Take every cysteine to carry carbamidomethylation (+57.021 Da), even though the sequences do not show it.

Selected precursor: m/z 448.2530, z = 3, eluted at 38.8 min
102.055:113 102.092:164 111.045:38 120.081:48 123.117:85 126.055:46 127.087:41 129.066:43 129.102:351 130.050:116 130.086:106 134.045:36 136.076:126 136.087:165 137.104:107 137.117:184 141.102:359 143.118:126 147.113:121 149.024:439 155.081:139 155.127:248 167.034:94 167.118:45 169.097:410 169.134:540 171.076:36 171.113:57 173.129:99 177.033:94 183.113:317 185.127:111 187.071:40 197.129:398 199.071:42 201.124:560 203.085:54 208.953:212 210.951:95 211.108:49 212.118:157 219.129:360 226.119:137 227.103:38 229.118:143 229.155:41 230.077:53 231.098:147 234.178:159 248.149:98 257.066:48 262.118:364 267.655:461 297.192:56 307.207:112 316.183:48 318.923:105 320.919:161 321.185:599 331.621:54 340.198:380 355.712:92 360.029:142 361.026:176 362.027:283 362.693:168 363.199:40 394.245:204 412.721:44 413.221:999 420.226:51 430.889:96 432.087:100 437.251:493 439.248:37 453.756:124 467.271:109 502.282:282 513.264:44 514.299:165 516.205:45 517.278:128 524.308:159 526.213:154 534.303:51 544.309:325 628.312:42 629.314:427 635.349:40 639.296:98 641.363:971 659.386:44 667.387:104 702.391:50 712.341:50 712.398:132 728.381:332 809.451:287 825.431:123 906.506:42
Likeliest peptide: [Carbamyl]-KPAPPPAPPQATK - 99%
Calculated mass: 1341.7405 Da | Cleavages seen: 7 of 12 | Protein match: Zinc finger CCCH domain-containing protein 18 (ZC3H18, Q86VM9) | Residues: 639-651 | Stretches of unproven order: K1-A3, P9-T12
Matched peaks: 129.102 = y1-H2O | 130.086 = y1-NH3 | 147.113 = y1 | 219.129 = b4^2+ | 267.655 = b5^2+ | 316.183 = b6^2+ | 321.185 = y6^2+ | 340.198 = b3 | 420.226 = b4-NH3 | 437.251 = b4 | 453.756 = y9^2+ | 502.282 = y10^2+ | 517.278 = b5-NH3 | 534.303 = b5 | 544.309 = y5 | 641.363 = y6 | 702.391 = b7 | 712.398 = y7 | 809.451 = y8 | 906.506 = y9

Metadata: Sample origin: Homo sapiens. Sample conditions: material: cells; strain: 143B.TK- and its rho0 derivative (mixed); method: SILAC labelling, Q Exactive; silac mix: rho0 cells versus parental 143B.TK- cells. For digestion, trypsin was used. Fragmentation mode: HCD.